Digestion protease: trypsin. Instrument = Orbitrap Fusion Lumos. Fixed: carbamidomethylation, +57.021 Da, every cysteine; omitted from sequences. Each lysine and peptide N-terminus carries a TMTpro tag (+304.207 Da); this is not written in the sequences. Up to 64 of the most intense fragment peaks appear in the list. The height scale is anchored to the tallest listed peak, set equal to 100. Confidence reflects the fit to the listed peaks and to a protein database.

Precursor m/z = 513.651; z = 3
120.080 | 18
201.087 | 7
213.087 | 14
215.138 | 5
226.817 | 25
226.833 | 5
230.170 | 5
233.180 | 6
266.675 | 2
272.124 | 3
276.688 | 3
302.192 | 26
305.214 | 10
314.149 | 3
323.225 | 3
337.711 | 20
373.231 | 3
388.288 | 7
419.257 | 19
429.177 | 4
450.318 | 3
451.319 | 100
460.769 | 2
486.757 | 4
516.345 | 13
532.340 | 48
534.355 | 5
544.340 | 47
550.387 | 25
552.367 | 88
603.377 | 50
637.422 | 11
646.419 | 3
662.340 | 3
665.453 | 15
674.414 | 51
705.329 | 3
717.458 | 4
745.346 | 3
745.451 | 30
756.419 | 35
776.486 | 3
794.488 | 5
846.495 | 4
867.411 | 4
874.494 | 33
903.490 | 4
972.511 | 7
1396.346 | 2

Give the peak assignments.
201.09 -> AE internal | 215.14 -> IT internal | 272.12 -> AAE internal | 276.69 -> y2^2+ | 305.21 -> cleaved tag | 419.26 -> b1 | 451.32 -> y1 | 532.34 -> b2 | 534.36 -> y2-18 | 552.37 -> y2 | 603.38 -> b3 | 646.42 -> a4 | 665.45 -> y3 | 674.41 -> b4 | 717.46 -> a5 | 745.45 -> b5 | 776.49 -> y4-18 | 794.49 -> y4 | 846.50 -> a6 | 874.49 -> b6

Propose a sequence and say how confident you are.
NLAAAEITK
Posterior probability: 99%